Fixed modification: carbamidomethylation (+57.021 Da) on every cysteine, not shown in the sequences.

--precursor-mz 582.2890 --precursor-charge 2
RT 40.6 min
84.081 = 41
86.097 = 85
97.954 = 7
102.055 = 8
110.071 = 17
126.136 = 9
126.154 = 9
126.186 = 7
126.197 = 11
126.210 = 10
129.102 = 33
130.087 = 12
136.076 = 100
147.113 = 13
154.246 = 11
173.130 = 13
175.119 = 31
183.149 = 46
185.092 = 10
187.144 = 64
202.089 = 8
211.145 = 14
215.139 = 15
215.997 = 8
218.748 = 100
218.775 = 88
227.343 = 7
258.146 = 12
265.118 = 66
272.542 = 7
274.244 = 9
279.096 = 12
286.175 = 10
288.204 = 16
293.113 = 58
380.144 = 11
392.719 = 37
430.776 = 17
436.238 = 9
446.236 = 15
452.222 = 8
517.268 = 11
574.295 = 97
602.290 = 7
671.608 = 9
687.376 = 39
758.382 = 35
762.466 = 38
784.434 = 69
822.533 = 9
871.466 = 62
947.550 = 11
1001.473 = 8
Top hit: YESPIGASPSR - near certain, 99%
PTMs: none
Formula: C50H78N14O18
Calculated monoisotopic mass: 1162.5619 Da
Precursor error: +1.4 ppm
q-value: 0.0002
Fragment ions:
86.097  imm. L/I
102.055  imm. E
136.076  imm. Y
175.119  y_1
183.149  PI-CO internal
185.092  SP internal
211.145  PI internal
265.118  a_2
293.113  b_2
380.144  b_3
392.719  y_8^2
436.238  y_9^2
446.236  y_4
517.268  y_5
574.295  y_6
687.376  y_7
784.434  y_8
871.466  y_9

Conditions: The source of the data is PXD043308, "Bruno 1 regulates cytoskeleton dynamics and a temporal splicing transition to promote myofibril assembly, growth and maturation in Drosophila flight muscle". The origin of the sample is Drosophila melanogaster. Sample details: material: flight muscle. The sample was digested using trypsin. Which instrument and fragmentation? Q Exactive HF and HCD.